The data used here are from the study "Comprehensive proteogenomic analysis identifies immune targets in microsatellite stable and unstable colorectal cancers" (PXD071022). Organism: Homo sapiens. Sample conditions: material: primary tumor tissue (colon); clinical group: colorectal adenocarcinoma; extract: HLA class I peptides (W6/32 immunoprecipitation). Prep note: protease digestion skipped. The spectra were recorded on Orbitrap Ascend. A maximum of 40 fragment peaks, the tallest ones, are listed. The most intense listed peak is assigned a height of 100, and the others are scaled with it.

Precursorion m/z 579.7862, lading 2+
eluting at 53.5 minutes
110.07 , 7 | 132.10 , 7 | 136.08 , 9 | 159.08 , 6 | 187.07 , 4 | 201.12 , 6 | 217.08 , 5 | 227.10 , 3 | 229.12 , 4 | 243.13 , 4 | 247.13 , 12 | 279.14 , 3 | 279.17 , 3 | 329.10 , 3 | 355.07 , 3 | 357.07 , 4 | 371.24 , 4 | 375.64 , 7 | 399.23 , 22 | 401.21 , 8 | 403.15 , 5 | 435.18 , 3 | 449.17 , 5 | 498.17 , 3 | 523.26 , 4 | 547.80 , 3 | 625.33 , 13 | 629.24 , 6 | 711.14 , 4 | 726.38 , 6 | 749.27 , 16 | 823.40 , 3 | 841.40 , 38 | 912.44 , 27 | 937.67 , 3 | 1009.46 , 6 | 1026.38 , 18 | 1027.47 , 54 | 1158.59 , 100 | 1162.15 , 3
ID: RELPETDADL
Est. probability: 99%
Chemical formula: C48H79N13O20
Mass error: +1.2 ppm
Matched intensity: 51%
Bond coverage: 6 of 9
Stretches of unproven order: R1-L3, P4-E5
Peaks accounted for: y1 132.10; int. DA-CO 159.08; int. DA 187.07; int. TD 217.08; int. PE 227.10; y2-H2O 229.12; int. EL 243.13; y2 247.13; a3 371.24; b3 399.23; int. TDAD 403.15; b5 625.33; int. PETDAD 629.24; b6 726.38; b7-H2O 823.40; b7 841.40; b8 912.44; b9-H2O 1009.46; b9 1027.47